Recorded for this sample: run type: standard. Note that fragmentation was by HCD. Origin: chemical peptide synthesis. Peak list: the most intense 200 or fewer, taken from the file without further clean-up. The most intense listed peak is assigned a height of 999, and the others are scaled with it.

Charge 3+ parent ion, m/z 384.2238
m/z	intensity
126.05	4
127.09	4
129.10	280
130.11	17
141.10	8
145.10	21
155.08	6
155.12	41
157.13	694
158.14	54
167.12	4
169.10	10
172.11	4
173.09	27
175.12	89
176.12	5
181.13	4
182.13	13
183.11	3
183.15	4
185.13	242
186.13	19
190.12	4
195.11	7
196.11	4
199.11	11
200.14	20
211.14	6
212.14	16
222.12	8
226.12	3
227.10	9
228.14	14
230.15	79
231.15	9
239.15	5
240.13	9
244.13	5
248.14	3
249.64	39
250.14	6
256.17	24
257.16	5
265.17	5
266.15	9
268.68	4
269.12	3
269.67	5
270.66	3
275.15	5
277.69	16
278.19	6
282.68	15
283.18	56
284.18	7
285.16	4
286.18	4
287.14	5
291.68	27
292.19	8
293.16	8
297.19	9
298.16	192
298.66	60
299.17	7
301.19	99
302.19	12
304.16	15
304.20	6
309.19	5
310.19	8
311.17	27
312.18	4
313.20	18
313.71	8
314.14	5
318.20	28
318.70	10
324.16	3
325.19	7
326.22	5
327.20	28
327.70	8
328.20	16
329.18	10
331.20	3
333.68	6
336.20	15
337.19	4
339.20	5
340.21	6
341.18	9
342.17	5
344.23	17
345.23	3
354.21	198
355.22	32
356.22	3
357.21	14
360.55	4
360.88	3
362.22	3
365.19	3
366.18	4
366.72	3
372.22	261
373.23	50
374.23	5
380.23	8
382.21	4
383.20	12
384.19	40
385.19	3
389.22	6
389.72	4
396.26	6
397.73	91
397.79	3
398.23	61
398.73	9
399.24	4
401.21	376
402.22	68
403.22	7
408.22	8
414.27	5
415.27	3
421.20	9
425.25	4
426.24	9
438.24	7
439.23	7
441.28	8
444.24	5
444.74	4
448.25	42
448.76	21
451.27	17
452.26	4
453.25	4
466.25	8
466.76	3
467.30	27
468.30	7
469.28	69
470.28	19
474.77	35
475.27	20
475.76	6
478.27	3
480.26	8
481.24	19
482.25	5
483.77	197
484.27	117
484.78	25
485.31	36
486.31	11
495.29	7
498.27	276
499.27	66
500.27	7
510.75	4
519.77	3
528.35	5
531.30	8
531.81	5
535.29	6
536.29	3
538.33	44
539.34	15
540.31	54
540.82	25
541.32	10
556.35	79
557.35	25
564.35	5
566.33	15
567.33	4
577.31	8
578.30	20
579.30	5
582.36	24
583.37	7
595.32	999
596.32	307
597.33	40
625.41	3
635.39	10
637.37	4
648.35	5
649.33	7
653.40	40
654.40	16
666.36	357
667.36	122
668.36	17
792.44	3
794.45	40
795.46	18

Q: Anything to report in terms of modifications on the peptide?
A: No, there is none to report.

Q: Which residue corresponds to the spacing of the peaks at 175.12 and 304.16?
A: With a residue mass of 129.04, glutamate (E) matches the gap of 129.04.

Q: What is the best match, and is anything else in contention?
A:
#1 ALATKAPPPER (99%)

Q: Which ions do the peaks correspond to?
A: y1 at 175.12, y2 at 304.16, y3 at 401.21, y4 at 498.27, y4++ at 249.64, y5 at 595.32, y5++ at 298.16, y6 at 666.36, y6++ at 333.68, y7 at 794.45, y7++ at 397.73, y8++ at 448.25, y9++ at 483.77, y10++ at 540.31, y10+++ at 360.55, b2 at 185.13, b3 at 256.17, b4 at 357.21, b5 at 485.31, b6 at 556.35, b7 at 653.40, b7++ at 327.20, y2-NH3 at 287.14, y3-H2O at 383.20, y4-H2O at 480.26, y4-NH3 at 481.24, y5-H2O at 577.31, y5-NH3 at 578.30, y6-H2O at 648.35, y6-NH3 at 649.33, y7-NH3++ at 389.22, y9-H2O++ at 474.77, y10-H2O++ at 531.30, b2-H2O at 167.12, b4-H2O at 339.20, b5-H2O at 467.30, b6-H2O at 538.33, b6-H2O++ at 269.67, b7-H2O at 635.39, b7-H2O++ at 318.20, b8-H2O++ at 366.72, a2 at 157.13, a6 at 528.35, a7 at 625.41, int. AP-CO at 141.10, int. AT-CO at 145.10, int. AT-H2O at 155.08, int. AP at 169.10, int. AT at 173.09, int. PP at 195.11, int. PE-CO at 199.11, int. KA at 200.14, int. TK-H2O at 212.14, int. PE at 227.10, int. TK at 230.15, int. APP at 266.15, int. ATK-H2O at 283.18, int. LAT at 286.18, int. KAP at 297.19, int. ATK at 301.19, int. PPE at 324.16, int. ATKA at 372.22, int. LATK at 414.27, int. PPPE at 421.20, a2 iso1 at 158.14, y1 iso1 at 176.12, b2 iso1 at 186.13, int. TK iso1 at 231.15, y4++ iso1 at 250.14, int. ATK-H2O iso1 at 284.18, y5++ iso1 at 298.66, y5++ iso2 at 299.17, int. ATK iso1 at 302.19, b7-H2O++ iso1 at 318.70, b7++ iso1 at 327.70, y10+++ iso1 at 360.88, int. ATKA iso1 at 373.23, int. ATKA iso2 at 374.23, y7-NH3++ iso1 at 389.72, y7++ iso1 at 398.23, y7++ iso2 at 398.73, y3 iso1 at 402.22, y3 iso2 at 403.22, int. LATK iso1 at 415.27, y8++ iso1 at 448.76, b5-H2O iso1 at 468.30, y9-H2O++ iso1 at 475.27, y9-H2O++ iso2 at 475.76, y4-NH3 iso1 at 482.25, y9++ iso1 at 484.27, y9++ iso2 at 484.78, b5 iso1 at 486.31, y4 iso1 at 499.27, y4 iso2 at 500.27, y10-H2O++ iso1 at 531.81, b6-H2O iso1 at 539.34, y10++ iso1 at 540.82, y10++ iso2 at 541.32, b6 iso1 at 557.35, y5-NH3 iso1 at 579.30, y5 iso1 at 596.32, y5 iso2 at 597.33, b7 iso1 at 654.40, y6 iso1 at 667.36, y6 iso2 at 668.36, y7 iso1 at 795.46